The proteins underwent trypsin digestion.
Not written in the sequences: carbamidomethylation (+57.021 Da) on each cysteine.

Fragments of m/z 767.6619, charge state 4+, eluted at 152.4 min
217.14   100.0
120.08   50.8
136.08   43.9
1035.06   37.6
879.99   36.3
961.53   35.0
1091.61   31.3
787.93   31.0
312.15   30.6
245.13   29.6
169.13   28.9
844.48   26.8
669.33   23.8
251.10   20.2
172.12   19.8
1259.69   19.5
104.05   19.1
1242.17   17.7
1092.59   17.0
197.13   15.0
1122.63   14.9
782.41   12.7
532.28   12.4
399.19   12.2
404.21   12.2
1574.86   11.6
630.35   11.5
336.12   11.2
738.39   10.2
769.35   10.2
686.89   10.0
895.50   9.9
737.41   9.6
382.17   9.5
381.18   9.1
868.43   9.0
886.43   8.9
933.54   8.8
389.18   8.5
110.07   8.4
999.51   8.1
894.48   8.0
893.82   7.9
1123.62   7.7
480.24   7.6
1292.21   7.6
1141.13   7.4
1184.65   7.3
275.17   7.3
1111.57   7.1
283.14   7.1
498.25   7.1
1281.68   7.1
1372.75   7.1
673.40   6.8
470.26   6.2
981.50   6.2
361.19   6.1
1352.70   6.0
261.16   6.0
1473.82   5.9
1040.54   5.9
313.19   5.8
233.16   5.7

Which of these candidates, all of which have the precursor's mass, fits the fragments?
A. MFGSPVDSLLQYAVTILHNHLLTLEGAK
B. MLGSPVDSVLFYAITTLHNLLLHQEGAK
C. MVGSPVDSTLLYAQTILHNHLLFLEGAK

B.

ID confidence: very strong, 99%
Fragment assignments:
104.05: immonium M
110.07: immonium H
120.08: immonium F
136.08: immonium Y
169.13: internal PV-CO
197.13: internal PV
217.14: a2
233.16: internal LF-CO
245.13: b2
261.16: internal LF
275.17: y3
312.15: internal PVD
361.19: a4
382.17: internal FYA
389.18: b4
399.19: internal SPVD
404.21: y4
498.25: internal PVDSV
532.28: y5
630.35: y11 2+
669.33: y6
686.89: y12 2+
737.41: y13 2+
769.35: b8-H2O
782.41: y7
787.93: y14 2+
844.48: y15 2+
868.43: b9-H2O
879.99: y16 2+
886.43: b9
893.82: y24 3+
895.50: y8
961.53: y17 2+
981.50: b10-H2O
999.51: b10
1035.06: y18 2+
1091.61: y19 2+
1122.63: y10
1141.13: y20 2+
1184.65: y21 2+
1242.17: y22 2+
1259.69: y11
1372.75: y12
1473.82: y13
1574.86: y14